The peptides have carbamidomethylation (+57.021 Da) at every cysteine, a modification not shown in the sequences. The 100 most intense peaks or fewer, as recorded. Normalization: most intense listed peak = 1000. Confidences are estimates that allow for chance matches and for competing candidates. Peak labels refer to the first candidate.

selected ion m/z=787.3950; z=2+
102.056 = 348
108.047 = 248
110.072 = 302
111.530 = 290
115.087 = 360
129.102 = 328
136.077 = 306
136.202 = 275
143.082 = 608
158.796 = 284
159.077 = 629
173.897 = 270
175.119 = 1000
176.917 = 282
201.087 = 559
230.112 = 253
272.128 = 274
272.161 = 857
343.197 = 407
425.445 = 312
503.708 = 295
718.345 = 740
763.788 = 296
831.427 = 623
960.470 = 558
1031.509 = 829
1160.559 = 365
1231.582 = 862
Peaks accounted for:
immonium E 102.06
internal-AA-CO 115.09
internal-AA 143.08
b2 159.08
y1 175.12
internal-AE 201.09
b3 272.16
b4 343.20
y7 718.35
y8 831.43
y9 960.47
y10 1031.51
y11 1160.56
y12 1231.58
Potential peptides:
1. SAIAAEAELSNAAAER (near certain)
PTMs: none
Elemental formula: C64H108N20O26
Calculated monoisotopic mass: 1572.7744 Da
Precursor mass error: +0.7 ppm
Intensity explained: 69%
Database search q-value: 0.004
Taxon: Cupriavidus necator
Observed mass: 1572.775 Da

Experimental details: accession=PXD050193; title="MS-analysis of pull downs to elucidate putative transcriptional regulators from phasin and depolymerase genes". The sample was obtained from Cupriavidus necator H16. The sample: strain: Re2058/pCB113 (derived from H16); material: promoter pull-down eluate from crude protein extract; medium: mineral salts medium with canola oil and urea; treatment: promoter DNA pull-down. The protein sample was treated with trypsin for digestion. Data acquired on Q Exactive HF. Multiply charged fragments may be listed at their singly charged m/z, since the data were charge-deconvoluted.